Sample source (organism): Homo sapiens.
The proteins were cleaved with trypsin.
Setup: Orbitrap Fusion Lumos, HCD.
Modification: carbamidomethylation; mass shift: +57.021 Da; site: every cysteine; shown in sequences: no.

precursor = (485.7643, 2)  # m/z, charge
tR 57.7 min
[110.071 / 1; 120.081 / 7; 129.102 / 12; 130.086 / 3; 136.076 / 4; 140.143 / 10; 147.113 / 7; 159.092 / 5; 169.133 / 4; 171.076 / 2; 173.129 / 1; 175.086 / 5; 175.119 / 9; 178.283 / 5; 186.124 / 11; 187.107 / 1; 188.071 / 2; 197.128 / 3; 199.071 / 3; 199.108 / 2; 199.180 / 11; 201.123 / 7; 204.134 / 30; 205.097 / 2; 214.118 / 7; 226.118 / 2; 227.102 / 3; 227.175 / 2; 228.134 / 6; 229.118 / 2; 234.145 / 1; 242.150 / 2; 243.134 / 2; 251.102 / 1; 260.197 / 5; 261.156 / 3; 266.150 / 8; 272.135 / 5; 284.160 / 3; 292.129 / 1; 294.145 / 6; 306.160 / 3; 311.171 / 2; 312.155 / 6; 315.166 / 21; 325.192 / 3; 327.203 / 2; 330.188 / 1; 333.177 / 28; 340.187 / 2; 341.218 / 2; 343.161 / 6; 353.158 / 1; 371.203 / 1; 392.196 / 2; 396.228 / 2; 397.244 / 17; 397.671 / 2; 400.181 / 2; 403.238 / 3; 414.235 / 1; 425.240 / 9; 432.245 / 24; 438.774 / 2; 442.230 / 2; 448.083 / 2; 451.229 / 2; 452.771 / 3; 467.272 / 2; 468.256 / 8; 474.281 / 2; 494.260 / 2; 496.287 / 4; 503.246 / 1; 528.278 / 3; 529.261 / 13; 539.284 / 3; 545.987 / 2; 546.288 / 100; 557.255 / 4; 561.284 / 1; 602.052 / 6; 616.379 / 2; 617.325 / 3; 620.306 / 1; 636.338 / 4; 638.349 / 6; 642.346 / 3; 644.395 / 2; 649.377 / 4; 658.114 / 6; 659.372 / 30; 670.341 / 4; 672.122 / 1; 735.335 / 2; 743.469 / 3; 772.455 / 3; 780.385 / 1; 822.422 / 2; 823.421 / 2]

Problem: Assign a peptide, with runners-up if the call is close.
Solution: {"[-17.0265]-QSLLLEER": 0.90}

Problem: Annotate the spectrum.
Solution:
a2+	171.076
y1+	175.119
b2+	199.071
a3+	284.160
b3-H2O+	294.145
b3+	312.155
y5++	330.188
a4+	397.244
b4+	425.240
y4-H2O+	528.278
y4-NH3+	529.261
y4+	546.288
y5-NH3+	642.346
y5+	659.372
y6+	772.455

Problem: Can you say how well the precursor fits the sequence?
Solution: m/z calculated: 485.7638. Resulting error: +1.0 ppm.

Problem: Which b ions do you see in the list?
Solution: b2, b3 and b4.